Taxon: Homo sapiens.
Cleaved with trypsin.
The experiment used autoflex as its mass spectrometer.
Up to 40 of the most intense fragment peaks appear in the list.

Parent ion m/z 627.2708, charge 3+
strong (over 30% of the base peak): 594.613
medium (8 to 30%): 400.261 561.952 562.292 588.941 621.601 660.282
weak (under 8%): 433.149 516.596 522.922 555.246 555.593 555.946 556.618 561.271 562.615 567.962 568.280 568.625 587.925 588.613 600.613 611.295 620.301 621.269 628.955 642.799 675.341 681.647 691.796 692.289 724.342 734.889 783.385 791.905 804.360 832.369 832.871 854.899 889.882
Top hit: TDSEKPFRGS(+79.97)QS(+79.97)PKR [0.90]
Modifications: phosphorylation on S10 and phosphorylation on S12 | Error: -6.4 ppm | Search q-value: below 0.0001 | From protein: Thyroid hormone receptor-associated protein 3 (THRAP3, Q9Y2W1) | Protein positions: 397-411 | Protein's organism: Homo sapiens | Observed mass: 1878.791 Da
Explained peaks: 400.261 -> y3; 660.282 -> y10^2; 724.342 -> y11^2; 832.369 -> y13^2; 555.246 -> y13^3; 889.882 -> y14^2; 433.149 -> b4; 611.295 -> y10-H3PO4^2; 675.341 -> y11-H3PO4^2; 783.385 -> y13-H3PO4^2; 691.796 -> b12-H3PO4^2; 804.360 -> b14-H3PO4^2; 594.613 -> p-H3PO4^3; 621.269 -> p-H2O^3; 621.601 -> p-NH3^3; 832.871 -> y13^2 M+1